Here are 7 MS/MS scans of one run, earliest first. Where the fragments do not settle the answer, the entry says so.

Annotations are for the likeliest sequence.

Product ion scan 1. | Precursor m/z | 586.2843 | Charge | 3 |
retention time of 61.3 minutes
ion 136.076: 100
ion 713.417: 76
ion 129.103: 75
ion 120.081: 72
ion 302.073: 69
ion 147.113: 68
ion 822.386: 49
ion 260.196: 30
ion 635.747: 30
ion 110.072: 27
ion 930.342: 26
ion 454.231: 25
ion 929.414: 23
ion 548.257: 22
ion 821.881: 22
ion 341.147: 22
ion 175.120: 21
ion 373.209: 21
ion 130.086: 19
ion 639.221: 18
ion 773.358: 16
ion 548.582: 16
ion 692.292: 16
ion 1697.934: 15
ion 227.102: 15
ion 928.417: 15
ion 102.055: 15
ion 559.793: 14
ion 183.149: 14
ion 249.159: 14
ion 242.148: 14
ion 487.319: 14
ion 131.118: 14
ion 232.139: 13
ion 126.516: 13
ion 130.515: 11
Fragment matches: immonium E at 102.055; immonium H at 110.072; y1-H2O at 129.103; y1-NH3 at 130.086; immonium Y at 136.076; y1 at 147.113; a2 at 183.149; y2 at 260.196; int PEN at 341.147; int PENL at 454.231; y4 at 487.319; y13^3+ at 548.257; int PEDC[Carbamidomethyl]H at 639.221; b11^2+ at 692.292; y6 at 713.417; y12^2+ at 773.358; y13^2+ at 821.881; y13^2+ isotope at 822.386
Top candidate: LPEDC[Carbamidomethyl]HYQPENLIK at M+1, probability 0.99
Elemental formula: C77H118N20O25S
Bonds covered: 7 of 13
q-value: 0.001
Observed mass: 1755.831 Da (M+1 peak)

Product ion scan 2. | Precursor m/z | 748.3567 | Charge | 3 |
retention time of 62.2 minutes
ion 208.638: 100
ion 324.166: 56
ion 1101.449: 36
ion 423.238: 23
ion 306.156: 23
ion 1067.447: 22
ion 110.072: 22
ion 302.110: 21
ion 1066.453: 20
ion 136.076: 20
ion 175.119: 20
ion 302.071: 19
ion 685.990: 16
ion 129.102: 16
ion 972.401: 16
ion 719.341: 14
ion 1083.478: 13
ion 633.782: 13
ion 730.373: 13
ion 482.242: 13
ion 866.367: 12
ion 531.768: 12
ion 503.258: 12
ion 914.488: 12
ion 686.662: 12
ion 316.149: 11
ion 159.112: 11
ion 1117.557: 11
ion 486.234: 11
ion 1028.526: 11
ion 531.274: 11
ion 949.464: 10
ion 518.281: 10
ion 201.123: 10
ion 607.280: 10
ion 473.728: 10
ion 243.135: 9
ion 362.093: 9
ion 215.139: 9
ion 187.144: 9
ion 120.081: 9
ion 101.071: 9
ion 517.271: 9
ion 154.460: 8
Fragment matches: immonium H at 110.072; immonium Y at 136.076; a2 at 159.112; y1 at 175.119; b3-H2O at 306.156; b3 at 324.166; b4 at 423.238; y16^3+ at 685.990; b8 at 914.488; y7 at 972.401; b9 at 1028.526; y8 at 1101.449
Top candidate: SVHVTYLNNLEEDDM[Oxidation]YKR at M+1, probability 0.90
Elemental formula: C96H148N26O34S
Bonds covered: 8 of 17
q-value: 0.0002
Observed mass: 2242.048 Da (M+1 peak)

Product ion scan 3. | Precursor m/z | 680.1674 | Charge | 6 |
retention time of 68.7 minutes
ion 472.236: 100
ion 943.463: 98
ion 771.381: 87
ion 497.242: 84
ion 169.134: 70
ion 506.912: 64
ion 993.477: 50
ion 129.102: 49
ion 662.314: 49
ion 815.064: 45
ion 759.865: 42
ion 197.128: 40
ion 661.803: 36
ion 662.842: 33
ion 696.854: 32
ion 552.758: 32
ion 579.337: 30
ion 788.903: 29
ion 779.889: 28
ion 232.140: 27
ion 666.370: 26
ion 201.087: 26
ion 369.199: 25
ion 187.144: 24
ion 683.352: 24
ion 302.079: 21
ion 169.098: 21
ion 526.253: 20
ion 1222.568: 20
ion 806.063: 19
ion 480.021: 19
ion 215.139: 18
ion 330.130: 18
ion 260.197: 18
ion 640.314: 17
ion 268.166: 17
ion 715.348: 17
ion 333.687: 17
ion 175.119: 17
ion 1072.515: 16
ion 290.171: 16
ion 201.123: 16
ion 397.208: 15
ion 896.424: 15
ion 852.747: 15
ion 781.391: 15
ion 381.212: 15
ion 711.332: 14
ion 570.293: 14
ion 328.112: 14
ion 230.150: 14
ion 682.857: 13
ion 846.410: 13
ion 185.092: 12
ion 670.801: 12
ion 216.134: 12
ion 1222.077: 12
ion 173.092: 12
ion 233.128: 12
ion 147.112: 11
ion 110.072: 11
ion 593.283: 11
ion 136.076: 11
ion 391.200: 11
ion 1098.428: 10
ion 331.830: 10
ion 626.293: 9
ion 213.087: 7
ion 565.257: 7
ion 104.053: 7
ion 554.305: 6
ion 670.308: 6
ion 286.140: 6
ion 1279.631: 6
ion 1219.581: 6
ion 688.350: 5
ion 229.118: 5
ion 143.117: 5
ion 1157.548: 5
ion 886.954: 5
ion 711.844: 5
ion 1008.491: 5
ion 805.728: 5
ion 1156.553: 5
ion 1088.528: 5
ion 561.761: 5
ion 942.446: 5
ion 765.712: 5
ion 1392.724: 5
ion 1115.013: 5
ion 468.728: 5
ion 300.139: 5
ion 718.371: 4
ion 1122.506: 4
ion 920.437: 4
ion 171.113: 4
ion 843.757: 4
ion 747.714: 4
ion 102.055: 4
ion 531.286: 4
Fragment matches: immonium E at 102.055; immonium M at 104.053; immonium H at 110.072; immonium Y at 136.076; int VA-CO at 143.117; int AP at 169.098; int VA at 171.113; int AE-CO at 173.092; y1 at 175.119; int PS at 185.092; a2 at 187.144; b2-H2O at 197.128; int AE at 201.087; int LS at 201.123; int PD at 213.087; b2 at 215.139; int SK at 216.134; y2 at 232.140; y4-NH3^2+ at 233.128; int PVA at 268.166; y5^2+ at 290.171; int PAM at 300.139; int PDD at 328.112; int AEE at 330.130; y9^3+ at 331.830; y6^2+ at 333.687; y3 at 369.199; y7^2+ at 391.200; int PVAE at 397.208; y9^2+ at 497.242; y14^3+ at 506.912; b14^3+ at 526.253; y10-H2O^2+ at 552.758; y10^2+ at 561.761; y5 at 579.337; y11^2+ at 626.293; y12^2+ at 661.803; y6 at 666.370; y13^2+ at 711.332; b19^3+ at 715.348; y14^2+ at 759.865; b21^3+ at 771.381; b14-H2O^2+ at 779.889; y7 at 781.391; b22^3+ at 815.064; b23^3+ at 852.747; b16-H2O^2+ at 886.954; y8 at 896.424; y9 at 993.477; b19^2+ at 1072.515; y10 at 1122.506; b21^2+ at 1156.553; b22^2+ at 1222.077
Top candidate: TLSKYEEMNKPSAPLTSHEPAMIPVAEEPDDSPIHGR at M+2, probability 0.95
Elemental formula: C176H277N47O60S2
Bonds covered: 18 of 36
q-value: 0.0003
Observed mass: 4074.961 Da (M+2 peak)

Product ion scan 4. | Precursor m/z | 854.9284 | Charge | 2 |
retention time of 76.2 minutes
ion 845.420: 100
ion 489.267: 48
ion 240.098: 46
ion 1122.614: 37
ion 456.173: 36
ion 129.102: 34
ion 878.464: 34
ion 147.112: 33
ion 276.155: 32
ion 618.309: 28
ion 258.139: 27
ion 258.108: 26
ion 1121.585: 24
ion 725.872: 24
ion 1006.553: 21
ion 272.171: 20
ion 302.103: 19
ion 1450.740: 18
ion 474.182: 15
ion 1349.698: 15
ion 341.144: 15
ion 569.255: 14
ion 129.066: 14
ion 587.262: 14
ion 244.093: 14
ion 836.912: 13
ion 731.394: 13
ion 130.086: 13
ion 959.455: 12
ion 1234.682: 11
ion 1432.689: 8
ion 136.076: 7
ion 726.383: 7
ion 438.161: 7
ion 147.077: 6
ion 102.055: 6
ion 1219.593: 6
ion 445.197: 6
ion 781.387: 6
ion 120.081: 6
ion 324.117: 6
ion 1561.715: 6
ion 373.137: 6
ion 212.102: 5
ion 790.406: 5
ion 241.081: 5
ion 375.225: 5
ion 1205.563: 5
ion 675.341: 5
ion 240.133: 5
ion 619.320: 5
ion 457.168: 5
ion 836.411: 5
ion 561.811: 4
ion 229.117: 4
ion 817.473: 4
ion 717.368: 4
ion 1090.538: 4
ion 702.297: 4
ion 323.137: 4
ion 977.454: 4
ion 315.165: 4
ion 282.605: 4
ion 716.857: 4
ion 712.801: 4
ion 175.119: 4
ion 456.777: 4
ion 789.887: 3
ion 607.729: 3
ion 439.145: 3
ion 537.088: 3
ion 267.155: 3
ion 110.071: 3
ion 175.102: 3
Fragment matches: a1 at 102.055; immonium F at 120.081; y1-H2O at 129.102; y1-NH3 at 130.086; y1 at 147.112; int DL at 229.117; b2-H2O at 240.098; b2-NH3 at 241.081; int EGG at 244.093; b2 at 258.108; y2 at 276.155; b3-H2O at 341.144; y3 at 375.225; b4-H2O at 456.173; b4 at 474.182; y5 at 489.267; b5-H2O at 569.255; b5 at 587.262; y6 at 618.309; y12^2+ at 675.341; b6 at 702.297; b13^2+ at 716.857; y13-NH3^2+ at 717.368; y13^2+ at 725.872; y7 at 731.394; prec-H2O^2+ at 845.420; y8 at 878.464; b8-H2O at 959.455; b8 at 977.454; y9 at 1006.553; b9 at 1090.538; y10 at 1121.585; b10 at 1219.593; y11 at 1234.682; y12 at 1349.698; b13 at 1432.689; y13 at 1450.740; b14 at 1561.715
Top candidate: EQTDLDKFIEGGVEK at M+1, probability 0.99
Elemental formula: C74H118N18O28
Bonds covered: 12 of 14
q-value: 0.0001
Observed mass: 1707.842 Da (M+1 peak)

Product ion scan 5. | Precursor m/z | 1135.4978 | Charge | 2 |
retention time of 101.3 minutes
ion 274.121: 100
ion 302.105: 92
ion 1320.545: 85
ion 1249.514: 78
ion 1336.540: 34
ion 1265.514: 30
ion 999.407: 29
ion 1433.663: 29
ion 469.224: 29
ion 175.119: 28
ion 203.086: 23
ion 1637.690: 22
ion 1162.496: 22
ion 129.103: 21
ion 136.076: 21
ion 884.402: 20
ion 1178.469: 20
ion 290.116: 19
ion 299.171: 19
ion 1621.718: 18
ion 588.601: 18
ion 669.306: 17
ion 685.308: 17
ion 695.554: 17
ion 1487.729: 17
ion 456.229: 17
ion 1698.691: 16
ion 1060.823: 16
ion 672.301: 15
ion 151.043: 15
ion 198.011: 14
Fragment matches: immonium Y at 136.076; y1 at 175.119; b2 at 203.086; b3 at 274.121; int ALN at 299.171; y3 at 469.224; y5 at 669.306; y7 at 884.402; y8 at 999.407; y9 at 1162.496; y10 at 1249.514; y11 at 1320.545; y12 at 1433.663; y14 at 1637.690
Top candidate: AMALNMGM[Oxidation]LASYDQSAEYMR at M+1, probability 0.65 / AMALNM[Oxidation]GMLASYDQSAEYMR at M+1, probability 0.35
Observed mass: 2268.981 Da (M+1 peak)

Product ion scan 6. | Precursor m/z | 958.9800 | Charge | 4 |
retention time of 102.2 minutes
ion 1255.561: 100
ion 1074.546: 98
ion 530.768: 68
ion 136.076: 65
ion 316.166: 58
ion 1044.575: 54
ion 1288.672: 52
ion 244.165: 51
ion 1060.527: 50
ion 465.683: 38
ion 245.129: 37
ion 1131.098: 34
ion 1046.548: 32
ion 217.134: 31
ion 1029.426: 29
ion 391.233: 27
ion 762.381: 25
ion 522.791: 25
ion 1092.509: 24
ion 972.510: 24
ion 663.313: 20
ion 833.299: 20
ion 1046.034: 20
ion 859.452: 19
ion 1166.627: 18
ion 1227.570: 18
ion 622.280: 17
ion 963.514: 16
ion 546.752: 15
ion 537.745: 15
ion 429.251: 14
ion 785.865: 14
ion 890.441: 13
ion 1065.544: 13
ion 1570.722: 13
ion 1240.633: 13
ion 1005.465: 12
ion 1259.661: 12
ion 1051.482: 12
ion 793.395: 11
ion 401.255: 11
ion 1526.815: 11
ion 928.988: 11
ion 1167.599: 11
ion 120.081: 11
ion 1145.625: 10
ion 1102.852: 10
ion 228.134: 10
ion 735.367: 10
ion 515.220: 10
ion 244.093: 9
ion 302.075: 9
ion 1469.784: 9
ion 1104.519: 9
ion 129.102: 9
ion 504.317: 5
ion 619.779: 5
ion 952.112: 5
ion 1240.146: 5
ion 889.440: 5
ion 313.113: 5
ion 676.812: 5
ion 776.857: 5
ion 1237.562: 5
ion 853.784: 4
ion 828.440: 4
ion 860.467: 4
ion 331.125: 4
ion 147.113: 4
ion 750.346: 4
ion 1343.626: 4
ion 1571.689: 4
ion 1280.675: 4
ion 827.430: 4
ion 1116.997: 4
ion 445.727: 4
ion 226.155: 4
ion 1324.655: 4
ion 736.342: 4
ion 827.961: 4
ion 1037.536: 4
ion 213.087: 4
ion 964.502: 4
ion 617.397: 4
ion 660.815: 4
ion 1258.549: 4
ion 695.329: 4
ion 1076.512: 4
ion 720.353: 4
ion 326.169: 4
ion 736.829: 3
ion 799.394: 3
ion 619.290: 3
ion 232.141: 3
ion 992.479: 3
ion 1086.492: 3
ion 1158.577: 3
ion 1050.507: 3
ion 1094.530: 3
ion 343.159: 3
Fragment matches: b2-NH3^2+ at 120.081; y1-H2O at 129.102; immonium Y at 136.076; y1 at 147.113; int PF-CO at 217.134; y2-H2O at 226.155; int VQ at 228.134; int QD at 244.093; y2 at 244.165; int PF at 245.129; int QDS-H2O at 313.113; int PFA at 316.166; int QDS at 331.125; int VQD at 343.159; y3 at 391.233; int PFAI at 429.251; b7^2+ at 445.727; y4 at 504.317; y9^2+ at 522.791; b9-H2O^2+ at 537.745; b9^2+ at 546.752; y5 at 617.397; b10-NH3^2+ at 619.779; b5 at 663.313; b11^2+ at 676.812; b12^2+ at 750.346; b6 at 762.381; b13-H2O^2+ at 776.857; b13^2+ at 785.865; y15^2+ at 827.961; y24^3+ at 859.452; b7 at 890.441; y17^2+ at 928.988; y18-H2O^2+ at 963.514; y18^2+ at 972.510; b8 at 1005.465; y19-NH3^2+ at 1037.536; y9 at 1044.575; y19^2+ at 1046.034; y20-H2O^2+ at 1065.544; y20^2+ at 1074.546; b9 at 1092.509; y21^2+ at 1131.098; y10 at 1145.625; y22^2+ at 1166.627; a10 at 1227.570; b10-H2O at 1237.562; y23^2+ at 1240.146; b10 at 1255.561; y11 at 1259.661; y24^2+ at 1288.672; b24^2+ at 1343.626; y13 at 1469.784; y14 at 1526.815; b13 at 1570.722
Top candidate: VRDYEVQDSYPFAIGFSSDKGPINTPSNELLFPK at M+2, probability 0.99
Elemental formula: C175H260N42O55
Bonds covered: 24 of 33
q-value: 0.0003
Observed mass: 3831.891 Da (M+2 peak)

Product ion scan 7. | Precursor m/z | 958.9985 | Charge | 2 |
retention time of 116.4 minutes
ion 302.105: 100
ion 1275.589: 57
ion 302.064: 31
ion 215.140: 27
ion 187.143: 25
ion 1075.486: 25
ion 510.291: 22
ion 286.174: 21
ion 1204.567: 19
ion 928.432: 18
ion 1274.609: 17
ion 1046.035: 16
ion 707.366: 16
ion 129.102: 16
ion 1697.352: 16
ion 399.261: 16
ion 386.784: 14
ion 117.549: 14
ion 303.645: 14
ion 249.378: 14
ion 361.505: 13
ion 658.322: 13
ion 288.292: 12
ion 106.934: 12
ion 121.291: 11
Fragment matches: a2 at 187.143; b2 at 215.140; b3 at 286.174; b4 at 399.261; b5-H2O at 510.291; y7 at 928.432; y8 at 1075.486
Top candidate: TLALELAQFYTDINM[Oxidation]R at M+2, probability 0.55 / TLALELAQ[Deamidated]FYTDINM[Oxidation]R at M+1, probability 0.20
Observed mass: 1915.982 Da (M+2 peak)

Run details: Derived from Arabidopsis thaliana. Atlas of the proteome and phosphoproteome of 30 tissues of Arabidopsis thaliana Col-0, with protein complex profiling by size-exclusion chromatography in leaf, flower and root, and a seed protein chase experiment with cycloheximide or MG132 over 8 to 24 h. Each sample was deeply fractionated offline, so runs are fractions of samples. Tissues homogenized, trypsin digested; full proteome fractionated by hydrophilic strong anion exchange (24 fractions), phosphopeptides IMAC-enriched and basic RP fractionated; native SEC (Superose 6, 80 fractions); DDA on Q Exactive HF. Recorded for this sample: strain: Columbia-0; genotype: wild type. Enzymatic digestion was performed using trypsin. Recorded with HCD fragmentation (instrument: Q Exactive HF).